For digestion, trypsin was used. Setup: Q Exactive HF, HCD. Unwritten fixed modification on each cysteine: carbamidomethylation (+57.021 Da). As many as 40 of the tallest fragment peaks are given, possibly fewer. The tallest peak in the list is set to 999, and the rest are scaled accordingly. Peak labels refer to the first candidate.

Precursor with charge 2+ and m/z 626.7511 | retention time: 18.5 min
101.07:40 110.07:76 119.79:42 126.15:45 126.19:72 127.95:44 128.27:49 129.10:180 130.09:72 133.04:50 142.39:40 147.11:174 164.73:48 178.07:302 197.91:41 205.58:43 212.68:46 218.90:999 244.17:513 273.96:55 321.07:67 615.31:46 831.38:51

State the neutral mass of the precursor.
By the relation M = (m/z − 1.00728) × 2, M is 1251.488 Da.

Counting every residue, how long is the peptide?
It contains 11 residues.

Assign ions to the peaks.
147.11	y1+ +K
244.17	y2+ +P
615.31	y6+
831.38	y8+ +TD
321.07	b2+ +CC
129.10	y1-H2O+
130.09	y1-NH3+
133.04	a1+

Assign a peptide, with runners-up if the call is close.
1. CCTTDAANDPK (99%)

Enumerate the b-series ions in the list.
b2.